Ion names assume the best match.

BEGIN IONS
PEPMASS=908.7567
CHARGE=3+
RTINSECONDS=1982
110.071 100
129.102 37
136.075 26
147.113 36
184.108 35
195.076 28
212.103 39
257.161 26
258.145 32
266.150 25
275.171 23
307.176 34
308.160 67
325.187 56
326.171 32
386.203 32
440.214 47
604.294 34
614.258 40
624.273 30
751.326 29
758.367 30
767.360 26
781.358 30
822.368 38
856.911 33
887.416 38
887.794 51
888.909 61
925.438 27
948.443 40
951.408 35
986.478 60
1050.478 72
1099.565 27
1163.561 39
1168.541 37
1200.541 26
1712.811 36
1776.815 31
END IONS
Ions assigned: 147.113 [y1 +K] | 275.171 [y2 +Q] | 604.294 [y5 +AEE] | 751.326 [y6 +M[+15.9949]] | 822.368 [y7 +A] | 951.408 [y8 +E] | 1050.478 [y9 +V] | 1163.561 [y10 +I] | 1776.815 [y15] | 888.909 [y15++] | 1200.541 [y21++] | 212.103 [b2 +NP] | 325.187 [b3 +L] | 440.214 [b4 +D] | 781.358 [b14++] | 129.102 [y1-H2O] | 257.161 [y2-H2O] | 258.145 [y2-NH3] | 386.203 [y3-H2O] | 758.367 [y7-CH4SO] | 887.416 [y8-CH4SO] | 986.478 [y9-CH4SO] | 1099.565 [y10-CH4SO] | 1712.811 [y15-CH4SO] | 856.911 [y15-CH4SO++] | 1168.541 [y21-CH4SO++] | 195.076 [b2-NH3] | 307.176 [b3-H2O] | 308.160 [b3-NH3] | 184.108 [a2] | 326.171 [PLD internal] | 614.258 [PESYH internal] | 110.071 [imm H] | 136.075 [imm Y]
Leading candidate: NPLDNSAVHPESYHIVEAM[+15.9949]AEEQK (0.99)
Modifications: oxidation on M19
Chemical formula: C116H178N32O42S
Calculated mass: 2723.2497 Da
Explained intensity: 87%
Neutral mass: 2723.248 Da

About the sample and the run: Derived from Prevotella intermedia ATCC 25611 = DSM 20706. The sample: strain: ATCC 25611; medium: brain-heart infusion and tryptic soy broth with hemin, vitamin K and cysteine; time: 24 h growth. The proteins were cleaved with trypsin. Instrument = Orbitrap Fusion Lumos.